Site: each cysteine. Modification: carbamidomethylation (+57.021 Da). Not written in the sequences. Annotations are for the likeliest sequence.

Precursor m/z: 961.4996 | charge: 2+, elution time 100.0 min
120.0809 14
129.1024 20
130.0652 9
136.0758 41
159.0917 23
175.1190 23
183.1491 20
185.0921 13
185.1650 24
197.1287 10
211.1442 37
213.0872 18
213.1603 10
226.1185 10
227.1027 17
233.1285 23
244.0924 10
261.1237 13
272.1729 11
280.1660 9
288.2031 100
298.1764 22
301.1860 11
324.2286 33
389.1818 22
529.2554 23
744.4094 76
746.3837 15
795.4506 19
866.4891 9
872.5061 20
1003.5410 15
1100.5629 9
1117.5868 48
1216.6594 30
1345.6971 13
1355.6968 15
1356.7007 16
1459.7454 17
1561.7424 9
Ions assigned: 120.0809 imm. F | 175.1190 y1 | 183.1491 internal PI-CO | 197.1287 b2-H2O | 211.1442 internal PI | 244.0924 internal NE | 288.2031 y2 | 298.1764 b3-H2O | 744.4094 y6 | 872.5061 y7 | 1003.5410 y8 | 1100.5629 y9-NH3 | 1117.5868 y9 | 1216.6594 y10 | 1345.6971 y11 | 1459.7454 y12
Best match: LTTFNEVNMKPIMDLR
Assignment confidence: very strong, 99%
Precursor error: +2.3 ppm
Matched intensity: 53%
Neutral mass: 1920.985 Da
Termini: one end was not made by the enzyme

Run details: Protease used: trypsin. Fragment spectra were generated by HCD and measured on Q Exactive.